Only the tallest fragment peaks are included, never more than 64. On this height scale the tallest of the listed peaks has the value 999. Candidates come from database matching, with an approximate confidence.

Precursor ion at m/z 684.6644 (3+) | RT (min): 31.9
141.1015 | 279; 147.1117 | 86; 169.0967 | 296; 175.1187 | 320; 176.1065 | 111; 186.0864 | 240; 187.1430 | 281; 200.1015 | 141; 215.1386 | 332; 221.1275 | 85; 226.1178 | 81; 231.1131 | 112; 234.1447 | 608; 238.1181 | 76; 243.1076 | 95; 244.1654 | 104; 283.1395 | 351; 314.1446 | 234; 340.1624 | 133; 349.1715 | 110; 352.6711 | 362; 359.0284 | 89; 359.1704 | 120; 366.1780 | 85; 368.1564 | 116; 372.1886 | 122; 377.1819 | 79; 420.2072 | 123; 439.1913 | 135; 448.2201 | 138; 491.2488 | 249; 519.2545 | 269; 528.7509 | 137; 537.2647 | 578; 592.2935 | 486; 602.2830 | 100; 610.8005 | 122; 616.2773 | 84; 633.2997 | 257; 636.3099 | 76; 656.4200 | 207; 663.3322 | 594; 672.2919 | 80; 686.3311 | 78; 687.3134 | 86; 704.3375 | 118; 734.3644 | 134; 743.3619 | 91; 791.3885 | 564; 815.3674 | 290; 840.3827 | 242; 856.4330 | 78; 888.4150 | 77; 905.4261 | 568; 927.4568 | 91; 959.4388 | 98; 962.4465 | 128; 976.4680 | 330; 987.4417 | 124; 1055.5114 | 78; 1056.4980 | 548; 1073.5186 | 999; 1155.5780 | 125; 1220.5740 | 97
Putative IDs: {"FTQAANAQFPANGAATAADSK": "99%"}
Share of listed intensity explained: 76%; Source protein: NAC domain-containing protein (TGGT1_205558, S7W330); Protein positions: 118-138; Observed mass: 2050.971 Da; Residues the ladder does not order: F1-Q3
Labelled peaks:
ion	m/z
int. PA-CO	141.1015
y(1)	147.1117
int. PA	169.0967
int. AN	186.0864
int. QA	200.1015
a(2)	221.1275
b(2)-H2O	231.1131
y(2)	234.1447
int. ANG	243.1076
int. PAN	283.1395
int. NAQ	314.1446
int. PANG	340.1624
y(3)	349.1715
b(3)-H2O	359.1704
int. TQAA	372.1886
b(3)	377.1819
y(4)	420.2072
b(4)	448.2201
y(5)	491.2488
b(5)	519.2545
y(12)-NH3 2+	528.7509
y(12) 2+	537.2647
y(6)	592.2935
y(13)-NH3 2+	602.2830
y(13) 2+	610.8005
b(6)-NH3	616.2773
b(6)	633.2997
y(7)	663.3322
b(7)-H2O	686.3311
b(7)-NH3	687.3134
b(7)	704.3375
y(8)	734.3644
y(9)	791.3885
b(8)-NH3	815.3674
y(10)-NH3	888.4150
y(10)	905.4261
y(11)-NH3	959.4388
b(9)-NH3	962.4465
y(11)	976.4680
y(12)-H2O	1055.5114
y(12)-NH3	1056.4980
y(12)	1073.5186
y(13)	1220.5740

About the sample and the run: The sample is from Toxoplasma gondii GT1. RON4 immunoprecipitate run into SDS-PAGE gel, in-gel trypsin digestion, nanoLC (Easy nLC 1000, C18) on Q Exactive Plus Orbitrap. The protein sample was treated with trypsin for digestion. Source instrument: Q Exactive Plus.